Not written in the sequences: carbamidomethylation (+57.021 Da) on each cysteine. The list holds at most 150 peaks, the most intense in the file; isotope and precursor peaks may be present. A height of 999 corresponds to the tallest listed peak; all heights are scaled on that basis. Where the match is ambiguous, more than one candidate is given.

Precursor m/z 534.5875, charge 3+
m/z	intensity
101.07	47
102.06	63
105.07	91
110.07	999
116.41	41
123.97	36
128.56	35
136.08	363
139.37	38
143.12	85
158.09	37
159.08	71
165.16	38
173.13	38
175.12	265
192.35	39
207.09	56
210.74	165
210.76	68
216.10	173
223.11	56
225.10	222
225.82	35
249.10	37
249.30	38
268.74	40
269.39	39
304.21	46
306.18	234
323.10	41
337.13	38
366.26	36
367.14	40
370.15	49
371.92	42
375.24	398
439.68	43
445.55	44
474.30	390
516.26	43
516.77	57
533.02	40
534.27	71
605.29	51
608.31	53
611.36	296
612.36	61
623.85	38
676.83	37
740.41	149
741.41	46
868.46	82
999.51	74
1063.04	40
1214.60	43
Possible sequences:
1) YSHSQMQEHVSLR	very high, 99%
Calculated mass: 1600.7416 Da
Mass error: -0.6 ppm
Cleavages seen: 8 of 12
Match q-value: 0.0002
Protein's organism: Homo sapiens
Fragment annotation: 110.07: immonium H, 375.24: y3, 474.30: y4, 136.08: immonium Y, 611.36: y5, 175.12: y1, 306.18: y5^2+, 225.10: internal-SH, 216.10: internal-SQ, 740.41: y6, 868.46: y7, 999.51: y8, 102.06: immonium E, 612.36: y5 M+1, 223.11: a2, 207.09: internal-SH-18, 370.15: b3-18, 101.07: immonium Q, 741.41: y6 M+1, 1214.60: y10, 158.09: y1-17

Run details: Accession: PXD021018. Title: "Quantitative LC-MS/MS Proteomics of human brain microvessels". The sample originates from Homo sapiens. Recorded for this sample: material: brain microvessels; extract: tryptic peptides (FASP). Digestion was done with trypsin. Spectra were acquired by HCD fragmentation; the instrument was Q Exactive HF.